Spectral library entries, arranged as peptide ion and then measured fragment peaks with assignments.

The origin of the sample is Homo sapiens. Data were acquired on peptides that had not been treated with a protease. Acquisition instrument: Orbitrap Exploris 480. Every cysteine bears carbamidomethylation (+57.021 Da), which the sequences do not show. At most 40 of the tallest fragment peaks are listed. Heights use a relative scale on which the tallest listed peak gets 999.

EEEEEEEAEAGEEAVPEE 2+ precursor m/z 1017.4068
126.055	27	?
138.055	47	?
168.065	29	?
186.076	23	?
199.108	64	internal PE-CO
204.087	71	?
227.103	240	internal PE
241.082	19	b2-H2O+
259.093	86	b2+
277.103	41	y2+
284.124	38	?
356.145	25	y3-H2O+
370.124	22	b3-H2O+
374.156	999	y3+
388.136	27	b3+
473.224	35	y4+
499.168	21	b4-H2O+
517.180	21	b4+
557.261	26	?
588.218	20	?
628.208	22	b5-H2O+
646.222	23	b5+
686.298	21	?
717.258	25	?
775.264	29	b6+
846.301	26	?
904.306	36	b7+
957.326	22	b8-H2O+
975.347	67	b8+
1086.401	24	?
1104.388	69	b9+
1175.431	52	b10+
1232.458	23	b11+
1261.593	21	?
1361.498	24	b12+
1490.521	23	b13+
1561.564	34	b14+
1562.595	19	?
1660.645	37	b15+
1661.620	33	?
Confidence: 90%

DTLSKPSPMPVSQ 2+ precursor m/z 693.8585
127.039	82	?
129.102	169	?
130.050	219	y1-NH3+
147.077	535	y1+
147.092	61	?
169.134	104	internal PV-CO
173.044	67	?
189.087	93	a2+
197.129	100	internal PV
199.072	95	b2-H2O+
216.098	66	y2-H2O+
216.134	150	internal SK
217.082	318	b2+
234.109	999	y2+
284.161	148	internal PVS
312.156	146	b3-H2O+
330.166	61	b3+
417.198	127	b4+
430.230	691	y4+
527.766	90	b10++
541.284	66	?
628.313	77	?
642.821	70	?
658.329	113	y6+
724.347	66	?
729.380	72	b7+
737.402	64	?
799.714	78	?
800.042	70	?
824.435	96	?
842.412	249	y8+
939.464	119	b9-H2O+
957.472	718	b9+
970.499	114	y9+
1057.537	232	y10+
1086.018	84	?
1125.602	73	a11+
1135.581	65	b11-H2O+
1153.594	470	b11+
1240.626	108	b12+
Confidence: 90%